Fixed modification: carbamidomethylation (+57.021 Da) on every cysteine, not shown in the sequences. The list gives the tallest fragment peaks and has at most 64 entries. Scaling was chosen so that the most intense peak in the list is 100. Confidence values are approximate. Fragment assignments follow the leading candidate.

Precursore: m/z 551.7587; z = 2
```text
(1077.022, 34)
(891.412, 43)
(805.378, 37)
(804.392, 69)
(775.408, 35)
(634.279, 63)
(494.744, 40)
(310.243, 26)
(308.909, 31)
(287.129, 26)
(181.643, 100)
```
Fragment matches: {"634.28": "y6", "804.39": "y8 +GI", "891.41": "y9 +S", "494.74": "y10++ +P"}
Call: NPSGIGNDNSK 90%
Matched intensity: 43%
Cleavages seen: 4 of 10
From protein: Serine/threonine-protein kinase YPK2/YKR2 (YPK2, P18961)
Location: 84-94
Organism: Saccharomyces cerevisiae

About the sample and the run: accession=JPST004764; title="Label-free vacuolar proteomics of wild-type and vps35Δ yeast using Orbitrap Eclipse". Species of origin: Saccharomyces cerevisiae. Sample conditions: strain: BY4741; material: isolated vacuoles; genotype: vps35 deletion; time: stationary phase. Protein cleavage by trypsin. The peptide ions were fragmented by HCD; the mass spectrometer was Orbitrap Eclipse.